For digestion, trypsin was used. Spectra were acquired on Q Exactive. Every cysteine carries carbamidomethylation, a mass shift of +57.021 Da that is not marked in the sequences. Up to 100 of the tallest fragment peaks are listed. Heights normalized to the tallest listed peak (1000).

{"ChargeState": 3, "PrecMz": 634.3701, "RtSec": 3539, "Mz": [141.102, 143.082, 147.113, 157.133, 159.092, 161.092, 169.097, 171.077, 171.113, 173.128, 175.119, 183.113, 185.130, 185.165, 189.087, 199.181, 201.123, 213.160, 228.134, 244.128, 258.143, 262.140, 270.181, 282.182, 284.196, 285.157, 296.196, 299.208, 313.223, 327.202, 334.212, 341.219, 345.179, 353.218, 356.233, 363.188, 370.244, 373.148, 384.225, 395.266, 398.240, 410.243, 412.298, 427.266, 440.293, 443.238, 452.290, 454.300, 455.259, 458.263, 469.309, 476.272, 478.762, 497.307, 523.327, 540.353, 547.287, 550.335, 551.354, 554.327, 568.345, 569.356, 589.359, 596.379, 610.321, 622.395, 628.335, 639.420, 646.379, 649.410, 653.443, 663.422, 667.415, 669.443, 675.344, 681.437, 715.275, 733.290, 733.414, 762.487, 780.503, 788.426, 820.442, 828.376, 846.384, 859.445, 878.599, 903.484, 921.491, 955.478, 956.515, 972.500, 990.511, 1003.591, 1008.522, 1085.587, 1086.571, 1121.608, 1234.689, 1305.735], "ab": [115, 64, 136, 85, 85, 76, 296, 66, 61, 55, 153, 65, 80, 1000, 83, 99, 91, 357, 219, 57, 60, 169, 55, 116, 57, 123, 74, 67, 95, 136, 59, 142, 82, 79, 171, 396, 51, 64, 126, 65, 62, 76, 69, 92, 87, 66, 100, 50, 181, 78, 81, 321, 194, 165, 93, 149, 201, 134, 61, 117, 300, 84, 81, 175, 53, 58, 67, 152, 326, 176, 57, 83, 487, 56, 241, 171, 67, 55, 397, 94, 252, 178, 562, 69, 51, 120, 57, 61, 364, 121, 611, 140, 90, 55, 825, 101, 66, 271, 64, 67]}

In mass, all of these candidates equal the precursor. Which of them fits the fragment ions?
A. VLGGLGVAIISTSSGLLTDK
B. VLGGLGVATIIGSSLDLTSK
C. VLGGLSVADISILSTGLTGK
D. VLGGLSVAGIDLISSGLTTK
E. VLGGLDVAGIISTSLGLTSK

Answer: A
Matched b and y ions: 21 for A, 10 for B, 5 for C, 5 for D and 5 for E.

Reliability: 99%
Annotation:
147.113 → y1
262.140 → y2
363.188 → y3
476.272 → y4
589.359 → y5
646.379 → y6
733.414 → y7
820.442 → y8
921.491 → y9
1008.522 → y10
1121.608 → y11
1234.689 → y12
1305.735 → y13
213.160 → b2
270.181 → b3
327.202 → b4
440.293 → b5
497.307 → b6
596.379 → b7
667.415 → b8
780.503 → b9
244.128 → y2-H2O
345.179 → y3-H2O
458.263 → y4-H2O
903.484 → y9-H2O
990.511 → y10-H2O
649.410 → b8-H2O
762.487 → b9-H2O
185.165 → a2
299.208 → a4
639.420 → a8
157.133 → int(AI-CO)
161.092 → int(ST-CO)
171.077 → int(ST-H2O)
171.113 → int(LG)
173.128 → int(IS-CO)
183.113 → int(IS-H2O)
185.130 → int(AI)
189.087 → int(ST)
201.123 → int(IS)
228.134 → int(LGG)
258.143 → int(SGL)
284.196 → int(VAI)
285.157 → int(GGLG)
341.219 → int(LGGL)
Further peaks fit a co-eluting peptide: QTMWADLVPAIQAATER (3+), giving y1 175.119, y5 547.287, y6 675.344, y7 788.426, b7 846.384, y9 956.515